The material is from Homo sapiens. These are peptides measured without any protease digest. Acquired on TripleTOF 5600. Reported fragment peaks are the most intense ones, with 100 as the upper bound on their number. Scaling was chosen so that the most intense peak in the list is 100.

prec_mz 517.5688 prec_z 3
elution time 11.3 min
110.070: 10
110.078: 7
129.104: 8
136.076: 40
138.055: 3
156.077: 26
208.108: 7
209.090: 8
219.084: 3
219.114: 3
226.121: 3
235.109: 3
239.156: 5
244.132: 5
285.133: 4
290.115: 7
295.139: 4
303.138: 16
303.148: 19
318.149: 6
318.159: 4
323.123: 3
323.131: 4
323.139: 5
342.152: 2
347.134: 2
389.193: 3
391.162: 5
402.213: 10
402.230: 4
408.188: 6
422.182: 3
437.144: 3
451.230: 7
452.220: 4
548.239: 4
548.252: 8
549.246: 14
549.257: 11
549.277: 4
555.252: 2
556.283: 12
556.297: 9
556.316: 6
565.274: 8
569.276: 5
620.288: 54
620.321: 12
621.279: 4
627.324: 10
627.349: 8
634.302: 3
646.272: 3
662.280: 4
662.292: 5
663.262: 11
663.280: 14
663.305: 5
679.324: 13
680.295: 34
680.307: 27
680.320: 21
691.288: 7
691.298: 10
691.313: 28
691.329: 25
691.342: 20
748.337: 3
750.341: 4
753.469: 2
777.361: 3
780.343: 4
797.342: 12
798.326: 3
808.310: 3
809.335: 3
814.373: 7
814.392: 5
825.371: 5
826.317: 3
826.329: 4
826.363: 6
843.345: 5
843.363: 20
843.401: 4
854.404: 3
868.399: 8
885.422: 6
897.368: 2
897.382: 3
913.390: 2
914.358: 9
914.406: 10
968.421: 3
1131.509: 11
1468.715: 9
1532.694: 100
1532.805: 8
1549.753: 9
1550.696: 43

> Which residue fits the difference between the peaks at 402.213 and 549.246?
A residue mass of 147.035, that of methionine (M) with oxidation, matches the observed gap of 147.033.

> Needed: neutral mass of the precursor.
(m/z − 1.00728) × 3 = 1549.685 Da.

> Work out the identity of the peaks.
156.077 = y1; 303.148 = y2; 402.213 = y3; 549.246 = y4; 620.288 = y5; 691.329 = y6; 968.421 = y8; 663.305 = y11++; 226.121 = b2; 285.133 = y2-H2O; 627.324 = y6-CH4SO; 208.108 = b2-H2O; 209.090 = b2-NH3; 323.131 = b3-H2O; 451.230 = b4-H2O; 452.220 = b4-NH3; 565.274 = b5-H2O; 679.324 = b6-H2O; 680.295 = b6-NH3; 843.363 = b7-NH3; 422.182 = b7-NH3++; 914.406 = b8-NH3; 1131.509 = b10-H2O; 318.149 = internal AM[+15.9949]V; 110.070 = Imm-H; 136.076 = Imm-Y

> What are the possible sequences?
QPDKNNYAAM[+15.9949]VFH (99%)